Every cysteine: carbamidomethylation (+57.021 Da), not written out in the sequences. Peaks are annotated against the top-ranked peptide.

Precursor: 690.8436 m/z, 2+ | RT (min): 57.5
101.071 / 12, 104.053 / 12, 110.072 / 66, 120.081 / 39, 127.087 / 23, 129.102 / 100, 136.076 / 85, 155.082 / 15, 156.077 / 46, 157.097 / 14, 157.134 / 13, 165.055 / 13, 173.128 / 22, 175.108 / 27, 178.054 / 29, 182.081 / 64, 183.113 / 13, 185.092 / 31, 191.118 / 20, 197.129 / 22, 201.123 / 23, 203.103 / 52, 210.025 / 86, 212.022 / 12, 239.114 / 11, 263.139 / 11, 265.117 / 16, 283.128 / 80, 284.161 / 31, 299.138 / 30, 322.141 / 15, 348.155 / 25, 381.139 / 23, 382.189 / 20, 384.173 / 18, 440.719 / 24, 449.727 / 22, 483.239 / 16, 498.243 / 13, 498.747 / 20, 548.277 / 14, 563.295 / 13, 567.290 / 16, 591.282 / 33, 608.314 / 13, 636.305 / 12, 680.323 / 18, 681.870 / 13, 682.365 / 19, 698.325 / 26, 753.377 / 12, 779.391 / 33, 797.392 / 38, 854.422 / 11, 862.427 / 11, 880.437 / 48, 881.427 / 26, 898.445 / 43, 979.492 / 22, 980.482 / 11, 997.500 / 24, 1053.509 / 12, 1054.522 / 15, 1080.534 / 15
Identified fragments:
104.053 → imm. M
110.072 → imm. H
136.076 → imm. Y
173.128 → int(TV-CO)
175.108 → int(TT-CO)
182.081 → y1
183.113 → int(TV-H2O)
185.092 → int(TT-H2O)
201.123 → int(TV)
203.103 → int(TT)
239.114 → int(HT)
265.117 → y2-H2O
283.128 → y2
382.189 → b3
384.173 → y3
440.719 → b8-H2O²⁺
449.727 → b8²⁺
483.239 → b4
680.323 → b6-H2O
698.325 → b6
779.391 → b7-H2O
797.392 → b7
880.437 → b8-H2O
881.427 → b8-NH3
898.445 → b8
979.492 → b9-H2O
980.482 → b9-NH3
997.500 → b9
1080.534 → b10-H2O
Match: MLHTNTVTVTTY, probability 0.99
Chemical formula: C60H97N15O20S | Precursor neutral mass: 1379.673 Da | Order not shown by the fragments: M1-H3, N5-T6

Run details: The sample originates from Homo sapiens. The sample: material: prefrontal cortex, sarkosyl-insoluble filament extract; clinical group: FTLD-TDP type C; extract: sarkosyl-insoluble, chymotrypsin digest; fraction: 4. The digesting enzyme was chymotrypsin. For these measurements the instrument was Q Exactive Plus and fragmentation was done by HCD.